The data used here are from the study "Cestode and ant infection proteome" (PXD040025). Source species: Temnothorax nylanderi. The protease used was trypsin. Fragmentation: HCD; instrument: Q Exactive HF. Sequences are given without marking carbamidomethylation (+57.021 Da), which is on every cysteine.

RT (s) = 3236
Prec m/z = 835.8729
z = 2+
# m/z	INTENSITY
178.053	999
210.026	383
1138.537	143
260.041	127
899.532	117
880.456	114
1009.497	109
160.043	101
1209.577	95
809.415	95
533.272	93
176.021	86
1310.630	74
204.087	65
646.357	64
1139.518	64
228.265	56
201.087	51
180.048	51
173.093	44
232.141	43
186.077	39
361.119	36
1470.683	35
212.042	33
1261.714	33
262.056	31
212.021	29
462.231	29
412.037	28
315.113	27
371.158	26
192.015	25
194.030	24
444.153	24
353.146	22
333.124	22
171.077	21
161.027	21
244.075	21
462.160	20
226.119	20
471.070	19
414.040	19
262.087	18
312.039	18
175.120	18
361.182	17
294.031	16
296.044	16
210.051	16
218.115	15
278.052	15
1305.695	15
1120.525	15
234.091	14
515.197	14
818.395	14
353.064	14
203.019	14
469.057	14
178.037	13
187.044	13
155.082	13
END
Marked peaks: 1138.537 y10 | 880.456 y8 | 1009.497 y9 | 1209.577 y11 | 809.415 y7 | 533.272 y5 | 1310.630 y12 | 646.357 y6 | 201.087 b2 | 173.093 a2 | 232.141 y2 | 361.119 b3 | 462.231 y4 | 444.153 b4-H2O | 333.124 a3 | 462.160 b4 | 175.120 y1 | 361.182 y3 | 1120.525 y10-H2O | 515.197 b5-H2O
Top hit: AECTAEEAYIATEGR
Match confidence: very high, 99%
Molecular formula: C68H107N19O28S
Backbone bonds with an ion: 13 of 14